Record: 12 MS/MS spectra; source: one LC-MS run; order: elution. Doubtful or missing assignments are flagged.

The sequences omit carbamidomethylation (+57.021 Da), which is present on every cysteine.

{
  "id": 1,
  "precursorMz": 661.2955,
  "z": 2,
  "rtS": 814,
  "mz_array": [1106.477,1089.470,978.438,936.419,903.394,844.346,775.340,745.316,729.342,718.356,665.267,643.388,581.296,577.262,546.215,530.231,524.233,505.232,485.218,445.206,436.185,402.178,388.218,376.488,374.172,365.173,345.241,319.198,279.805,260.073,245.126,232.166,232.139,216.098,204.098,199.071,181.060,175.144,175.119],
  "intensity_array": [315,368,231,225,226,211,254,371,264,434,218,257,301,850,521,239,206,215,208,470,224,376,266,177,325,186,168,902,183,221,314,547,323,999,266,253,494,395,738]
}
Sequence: SQQTYHPFEAN (70%)
Explained peaks: 199.07 is b2-NH3, 204.10 is y2, 216.10 is b2, 374.17 is PFE internal, 402.18 is TYH internal, 445.21 is b4, 577.26 is y5, 745.32 is b6, 978.44 is y8, 1089.47 is y9-NH3, 1106.48 is y9

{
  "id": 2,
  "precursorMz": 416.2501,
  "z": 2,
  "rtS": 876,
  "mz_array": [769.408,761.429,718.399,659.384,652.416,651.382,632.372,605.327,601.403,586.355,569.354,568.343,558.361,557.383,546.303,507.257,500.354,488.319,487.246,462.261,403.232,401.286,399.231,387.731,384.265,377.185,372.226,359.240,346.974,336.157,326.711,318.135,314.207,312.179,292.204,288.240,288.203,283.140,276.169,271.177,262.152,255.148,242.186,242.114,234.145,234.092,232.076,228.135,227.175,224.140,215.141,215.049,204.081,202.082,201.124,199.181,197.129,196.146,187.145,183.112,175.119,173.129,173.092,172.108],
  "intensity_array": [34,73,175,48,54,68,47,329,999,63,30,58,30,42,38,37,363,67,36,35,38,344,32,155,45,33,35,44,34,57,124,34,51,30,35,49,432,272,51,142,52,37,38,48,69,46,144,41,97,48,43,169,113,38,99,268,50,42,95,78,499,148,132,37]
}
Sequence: IITTDLR (30%); else LITTDIR (30%)
The sequence fits with Ile and with Leu.
Explained peaks (top candidate): 175.12 is y1, 199.18 is a2, 227.18 is b2, 271.18 is y2-NH3, 288.20 is y2, 403.23 is y3, 487.25 is y4-NH3, 605.33 is y5

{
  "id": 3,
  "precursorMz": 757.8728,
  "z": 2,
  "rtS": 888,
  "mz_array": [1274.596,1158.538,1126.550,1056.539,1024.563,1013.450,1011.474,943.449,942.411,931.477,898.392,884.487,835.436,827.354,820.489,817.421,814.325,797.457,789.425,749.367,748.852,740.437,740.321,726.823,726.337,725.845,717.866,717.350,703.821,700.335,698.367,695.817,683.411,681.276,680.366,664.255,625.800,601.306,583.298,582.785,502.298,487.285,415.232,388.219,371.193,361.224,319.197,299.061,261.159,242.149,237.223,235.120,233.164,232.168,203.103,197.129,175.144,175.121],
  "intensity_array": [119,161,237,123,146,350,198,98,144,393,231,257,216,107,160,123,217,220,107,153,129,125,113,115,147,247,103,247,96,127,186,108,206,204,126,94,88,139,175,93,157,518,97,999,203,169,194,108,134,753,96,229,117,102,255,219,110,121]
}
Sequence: GALFLAKHGECQSP (98%)
Mods: only the fixed ones
Bonds covered: 8 of 13
Explained peaks: 203.10 is y2, 242.15 is b3, 502.30 is b5, 683.41 is b7-H2O, 700.34 is b13 2+, 749.37 is precursor-NH3 2+, 814.33 is y7, 820.49 is b8-H2O, 942.41 is y8, 1013.45 is y9, 1024.56 is b10, 1126.55 is y10

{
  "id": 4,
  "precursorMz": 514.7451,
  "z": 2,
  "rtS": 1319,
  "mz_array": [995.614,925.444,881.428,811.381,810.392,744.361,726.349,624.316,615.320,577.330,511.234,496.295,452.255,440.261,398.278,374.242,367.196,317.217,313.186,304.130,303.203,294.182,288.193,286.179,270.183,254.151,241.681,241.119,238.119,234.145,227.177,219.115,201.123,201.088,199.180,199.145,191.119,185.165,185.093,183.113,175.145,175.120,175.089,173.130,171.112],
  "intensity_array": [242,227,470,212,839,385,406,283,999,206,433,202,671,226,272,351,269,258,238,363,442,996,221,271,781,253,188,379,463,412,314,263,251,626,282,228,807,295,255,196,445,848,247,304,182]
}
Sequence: FAGEICGFK (75%)
Explained peaks: 191.12 is a2, 219.12 is b2, 294.18 is y2, 511.23 is y4, 624.32 is y5, 810.39 is y7, 881.43 is y8

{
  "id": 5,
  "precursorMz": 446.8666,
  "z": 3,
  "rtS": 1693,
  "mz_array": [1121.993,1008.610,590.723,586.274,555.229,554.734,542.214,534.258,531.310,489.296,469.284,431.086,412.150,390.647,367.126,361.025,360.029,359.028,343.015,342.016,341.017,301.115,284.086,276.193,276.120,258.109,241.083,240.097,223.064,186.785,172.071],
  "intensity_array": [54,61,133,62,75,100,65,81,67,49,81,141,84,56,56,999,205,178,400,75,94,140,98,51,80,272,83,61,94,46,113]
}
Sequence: no peptide assigned

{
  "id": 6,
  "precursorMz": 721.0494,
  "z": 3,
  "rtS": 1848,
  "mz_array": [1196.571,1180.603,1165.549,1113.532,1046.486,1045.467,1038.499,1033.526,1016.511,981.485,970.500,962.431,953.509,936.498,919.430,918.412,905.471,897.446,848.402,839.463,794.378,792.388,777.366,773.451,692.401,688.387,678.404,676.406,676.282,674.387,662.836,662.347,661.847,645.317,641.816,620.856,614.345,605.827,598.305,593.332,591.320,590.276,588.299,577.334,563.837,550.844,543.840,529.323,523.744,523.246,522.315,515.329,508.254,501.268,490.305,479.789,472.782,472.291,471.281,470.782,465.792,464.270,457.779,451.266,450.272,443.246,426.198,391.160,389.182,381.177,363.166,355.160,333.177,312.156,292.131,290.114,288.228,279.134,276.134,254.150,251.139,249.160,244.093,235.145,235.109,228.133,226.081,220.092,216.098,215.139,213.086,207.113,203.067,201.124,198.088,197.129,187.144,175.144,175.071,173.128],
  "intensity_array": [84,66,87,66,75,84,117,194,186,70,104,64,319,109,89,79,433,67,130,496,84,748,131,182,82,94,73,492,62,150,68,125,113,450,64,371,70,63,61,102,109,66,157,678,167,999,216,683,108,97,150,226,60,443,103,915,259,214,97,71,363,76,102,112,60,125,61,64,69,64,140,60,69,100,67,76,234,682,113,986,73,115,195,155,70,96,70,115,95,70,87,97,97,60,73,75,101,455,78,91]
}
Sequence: none found

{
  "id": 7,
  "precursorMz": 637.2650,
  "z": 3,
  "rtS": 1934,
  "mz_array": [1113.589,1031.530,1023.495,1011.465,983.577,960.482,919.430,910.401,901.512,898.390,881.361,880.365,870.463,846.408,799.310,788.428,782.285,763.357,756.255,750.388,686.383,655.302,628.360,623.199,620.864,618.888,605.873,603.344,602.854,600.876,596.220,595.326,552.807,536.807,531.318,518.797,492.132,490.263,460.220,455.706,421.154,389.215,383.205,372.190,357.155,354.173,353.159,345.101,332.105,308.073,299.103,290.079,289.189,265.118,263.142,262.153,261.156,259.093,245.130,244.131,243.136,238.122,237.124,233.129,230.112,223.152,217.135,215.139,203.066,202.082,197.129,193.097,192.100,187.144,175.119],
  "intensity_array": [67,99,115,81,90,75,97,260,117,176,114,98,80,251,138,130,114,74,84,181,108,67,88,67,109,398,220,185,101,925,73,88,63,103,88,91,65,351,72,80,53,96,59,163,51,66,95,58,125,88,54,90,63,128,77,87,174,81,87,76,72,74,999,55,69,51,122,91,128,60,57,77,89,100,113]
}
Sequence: no confident match

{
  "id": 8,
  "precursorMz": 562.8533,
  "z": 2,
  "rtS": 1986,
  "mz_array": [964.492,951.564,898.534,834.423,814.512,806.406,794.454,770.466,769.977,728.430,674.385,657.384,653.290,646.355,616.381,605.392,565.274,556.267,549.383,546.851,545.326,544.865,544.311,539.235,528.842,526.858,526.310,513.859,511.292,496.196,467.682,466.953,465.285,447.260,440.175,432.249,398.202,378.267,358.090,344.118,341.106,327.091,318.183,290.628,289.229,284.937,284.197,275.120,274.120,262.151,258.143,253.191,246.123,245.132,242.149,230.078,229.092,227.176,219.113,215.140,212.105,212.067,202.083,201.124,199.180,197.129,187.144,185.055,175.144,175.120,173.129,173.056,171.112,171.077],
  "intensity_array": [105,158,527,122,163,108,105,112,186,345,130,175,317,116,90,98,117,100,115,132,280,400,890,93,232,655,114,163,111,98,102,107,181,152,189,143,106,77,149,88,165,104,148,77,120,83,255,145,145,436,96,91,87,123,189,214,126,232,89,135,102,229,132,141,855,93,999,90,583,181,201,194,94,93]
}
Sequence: LIGIALPTAQK (85%)
Mods: none
Bonds covered: 6 of 10
Explained peaks: 199.18 is a2, 227.18 is b2, 242.15 is GIA internal, 258.14 is y2-NH3, 284.20 is b3, 398.20 is PTAQ internal, 447.26 is y4, 544.31 is y5, 657.38 is y6, 728.43 is y7, 898.53 is y9

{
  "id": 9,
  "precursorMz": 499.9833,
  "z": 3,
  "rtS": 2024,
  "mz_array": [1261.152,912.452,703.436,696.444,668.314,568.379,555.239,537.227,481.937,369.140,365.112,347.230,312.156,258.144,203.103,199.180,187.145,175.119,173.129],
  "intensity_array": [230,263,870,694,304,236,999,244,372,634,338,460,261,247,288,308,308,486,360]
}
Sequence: KVAVIGAGVSGLVSLK (90%)
Mods: none
Bonds covered: 4 of 15
Explained peaks: 258.14 is SGL internal, 347.23 is y3, 568.38 is b6, 696.44 is b8, 703.44 is y7

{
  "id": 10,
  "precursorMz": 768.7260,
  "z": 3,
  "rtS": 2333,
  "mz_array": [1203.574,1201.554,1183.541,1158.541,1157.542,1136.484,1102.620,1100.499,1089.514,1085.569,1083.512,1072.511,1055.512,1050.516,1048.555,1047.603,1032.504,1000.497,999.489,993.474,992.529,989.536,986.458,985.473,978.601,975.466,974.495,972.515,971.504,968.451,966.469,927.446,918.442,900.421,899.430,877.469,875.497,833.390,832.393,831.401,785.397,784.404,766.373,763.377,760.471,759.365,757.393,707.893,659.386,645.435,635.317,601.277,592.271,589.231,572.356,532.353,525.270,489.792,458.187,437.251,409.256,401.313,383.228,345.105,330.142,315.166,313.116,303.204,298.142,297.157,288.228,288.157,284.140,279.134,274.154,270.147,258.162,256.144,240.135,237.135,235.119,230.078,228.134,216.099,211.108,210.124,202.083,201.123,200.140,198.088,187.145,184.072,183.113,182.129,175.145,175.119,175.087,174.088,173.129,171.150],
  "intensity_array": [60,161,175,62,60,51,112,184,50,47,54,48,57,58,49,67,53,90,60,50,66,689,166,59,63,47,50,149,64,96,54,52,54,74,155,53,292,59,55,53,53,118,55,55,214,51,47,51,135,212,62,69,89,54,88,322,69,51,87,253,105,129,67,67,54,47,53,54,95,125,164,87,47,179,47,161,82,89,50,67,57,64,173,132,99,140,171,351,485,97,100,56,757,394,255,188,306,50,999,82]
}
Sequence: no reliable match

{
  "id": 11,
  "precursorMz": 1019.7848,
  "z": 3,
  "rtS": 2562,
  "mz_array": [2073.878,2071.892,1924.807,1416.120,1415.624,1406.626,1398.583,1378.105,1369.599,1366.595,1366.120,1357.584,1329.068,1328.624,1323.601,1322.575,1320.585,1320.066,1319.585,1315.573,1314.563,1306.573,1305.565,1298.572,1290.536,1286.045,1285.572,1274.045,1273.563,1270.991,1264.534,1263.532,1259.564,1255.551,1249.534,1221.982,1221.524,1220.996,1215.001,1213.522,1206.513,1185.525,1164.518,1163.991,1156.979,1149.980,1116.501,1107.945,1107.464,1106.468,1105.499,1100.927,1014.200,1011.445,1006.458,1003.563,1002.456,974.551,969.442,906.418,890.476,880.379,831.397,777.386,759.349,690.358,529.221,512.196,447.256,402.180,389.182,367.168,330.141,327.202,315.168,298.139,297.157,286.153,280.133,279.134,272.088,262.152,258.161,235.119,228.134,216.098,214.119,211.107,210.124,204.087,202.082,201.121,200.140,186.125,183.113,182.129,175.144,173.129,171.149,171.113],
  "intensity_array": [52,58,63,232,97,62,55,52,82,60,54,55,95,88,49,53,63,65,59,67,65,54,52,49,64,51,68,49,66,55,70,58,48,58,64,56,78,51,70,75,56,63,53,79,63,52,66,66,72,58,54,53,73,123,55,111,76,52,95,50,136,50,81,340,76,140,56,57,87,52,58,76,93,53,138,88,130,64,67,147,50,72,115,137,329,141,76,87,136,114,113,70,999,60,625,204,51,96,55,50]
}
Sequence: not identified

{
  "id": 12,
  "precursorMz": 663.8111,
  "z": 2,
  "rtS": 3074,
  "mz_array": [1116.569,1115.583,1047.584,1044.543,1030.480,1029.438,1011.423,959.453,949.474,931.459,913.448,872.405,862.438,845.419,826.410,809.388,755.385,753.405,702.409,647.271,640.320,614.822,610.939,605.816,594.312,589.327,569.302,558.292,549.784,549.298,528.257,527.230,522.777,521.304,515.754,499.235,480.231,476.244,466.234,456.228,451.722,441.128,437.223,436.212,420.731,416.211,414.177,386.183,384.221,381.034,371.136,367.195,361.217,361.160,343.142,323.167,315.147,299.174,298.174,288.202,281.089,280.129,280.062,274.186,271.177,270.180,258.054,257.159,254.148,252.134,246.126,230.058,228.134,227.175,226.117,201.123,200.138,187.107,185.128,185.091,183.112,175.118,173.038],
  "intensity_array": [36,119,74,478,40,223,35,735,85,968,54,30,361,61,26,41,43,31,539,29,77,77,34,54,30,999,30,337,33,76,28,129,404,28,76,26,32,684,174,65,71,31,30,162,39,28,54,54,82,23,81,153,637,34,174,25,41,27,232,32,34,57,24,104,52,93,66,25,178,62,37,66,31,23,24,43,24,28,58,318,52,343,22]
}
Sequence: [Acetyl]-AALS[Phospho]CLLDSVR (99%)
Mods: acetylation on the N-terminus and phosphorylation on S4
Bonds covered: 9 of 10
Explained peaks: 175.12 is y1, 185.09 is b2, 185.13 is AL internal, 187.11 is SV internal, 227.18 is LL internal, 257.16 is y2-NH3, 270.18 is a3, 274.19 is y2, 281.09 is LS[Phospho] internal, 298.17 is b3, 361.22 is y3, 367.20 is b4-H3PO4, 466.23 is y8-H3PO4 2+, 476.24 is y4, 522.78 is y9-H3PO4 2+, 527.23 is b5-H3PO4, 558.29 is y10-H3PO4 2+, 589.33 is y5, 614.82 is precursor-H3PO4 2+, 702.41 is y6, 845.42 is y7-NH3, 862.44 is y7, 931.46 is y8-H3PO4, 1011.42 is y8-H2O, 1029.44 is y8, 1044.54 is y9-H3PO4, 1115.58 is y10-H3PO4

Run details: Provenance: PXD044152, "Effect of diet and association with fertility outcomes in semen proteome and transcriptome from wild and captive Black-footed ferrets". The material is from Mustela nigripes. Experimental condition: material: semen (pooled by diet group); method: C18 nanoLC 60 min, Orbitrap Exploris 480, data-dependent acquisition. Cleaved with trypsin.